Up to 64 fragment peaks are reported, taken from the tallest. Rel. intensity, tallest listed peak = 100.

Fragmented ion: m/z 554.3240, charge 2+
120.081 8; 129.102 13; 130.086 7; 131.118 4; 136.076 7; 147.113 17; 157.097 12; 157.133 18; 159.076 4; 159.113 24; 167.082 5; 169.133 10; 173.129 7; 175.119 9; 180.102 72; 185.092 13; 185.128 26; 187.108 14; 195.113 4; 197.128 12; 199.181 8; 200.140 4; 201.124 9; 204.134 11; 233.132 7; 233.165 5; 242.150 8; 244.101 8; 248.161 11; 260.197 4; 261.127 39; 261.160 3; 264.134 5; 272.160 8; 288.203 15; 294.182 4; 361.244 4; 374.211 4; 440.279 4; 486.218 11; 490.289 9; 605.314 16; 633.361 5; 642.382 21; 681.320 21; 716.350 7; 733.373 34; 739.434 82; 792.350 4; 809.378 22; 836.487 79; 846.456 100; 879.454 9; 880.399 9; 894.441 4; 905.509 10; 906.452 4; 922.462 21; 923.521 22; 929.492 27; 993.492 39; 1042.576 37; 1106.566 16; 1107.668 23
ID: IASPPPIIDGK
Confidence: very strong, 99%
Monoisotopic mass: 1106.6336 Da; Precursor error: -0.1 ppm; Share of listed intensity explained: 31%; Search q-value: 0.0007; Measured neutral mass: 1106.633 Da; Residues the ladder does not order: I1-A2, P6-D9
Fragment ions: 129.102 (y1-H2O); 130.086 (y1-NH3); 147.113 (y1); 157.133 (a2); 185.128 (b2); 187.108 (y2-NH3); 204.134 (y2); 272.160 (b3); 633.361 (int(PPPIID)); 642.382 (y6); 739.434 (y7); 836.487 (y8); 905.509 (y9-H2O); 923.521 (y9)

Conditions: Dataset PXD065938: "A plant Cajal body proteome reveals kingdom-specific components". The sample derives from Nicotiana benthamiana. Conditions of this sample: material: leaf nuclear fractions and isolated Cajal bodies; extract: fluorescence-activated sorted nuclei and particles, crosslink reversed; method: label-free, Orbitrap Exploris 480, top20 HCD; pooled peak list. Protease used: trypsin. Fragment peaks have been charge-reduced to 1+ wherever their charge could be determined.